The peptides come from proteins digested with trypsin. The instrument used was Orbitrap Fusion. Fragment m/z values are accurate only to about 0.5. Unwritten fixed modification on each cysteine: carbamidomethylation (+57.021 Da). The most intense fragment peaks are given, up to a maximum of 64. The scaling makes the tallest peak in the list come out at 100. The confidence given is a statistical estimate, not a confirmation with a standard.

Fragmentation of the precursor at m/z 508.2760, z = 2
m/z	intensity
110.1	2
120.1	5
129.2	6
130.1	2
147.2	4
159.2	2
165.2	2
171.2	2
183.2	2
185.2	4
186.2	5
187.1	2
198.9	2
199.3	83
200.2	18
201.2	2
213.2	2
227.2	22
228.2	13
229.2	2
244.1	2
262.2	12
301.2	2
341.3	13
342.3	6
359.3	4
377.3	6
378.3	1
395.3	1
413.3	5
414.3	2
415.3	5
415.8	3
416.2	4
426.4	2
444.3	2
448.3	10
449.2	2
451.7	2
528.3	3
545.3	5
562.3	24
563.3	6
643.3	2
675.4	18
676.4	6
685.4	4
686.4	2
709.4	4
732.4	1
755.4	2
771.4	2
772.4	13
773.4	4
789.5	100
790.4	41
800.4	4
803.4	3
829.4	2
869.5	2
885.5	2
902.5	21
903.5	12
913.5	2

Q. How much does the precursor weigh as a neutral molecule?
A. The value is 1014.537 Da, the product of (m/z − 1.00728) and 2.

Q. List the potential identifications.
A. {"IININADDK": 0.99}

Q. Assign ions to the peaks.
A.
- 129.2: y1-18
- 147.2: y1
- 199.3: a2
- 227.2: b2
- 244.1: y2-18
- 262.2: y2
- 341.3: b3
- 359.3: y3-18
- 377.3: y3
- 378.3: y3 13C
- 448.3: y4
- 449.2: y4 13C
- 545.3: y5-17
- 562.3: y5
- 563.3: y5 13C
- 675.4: y6
- 676.4: y6 13C
- 772.4: y7-17
- 773.4: y7-17 13C
- 789.5: y7
- 790.4: y7 13C
- 869.5: b8
- 885.5: y8-17
- 902.5: y8
- 903.5: y8 13C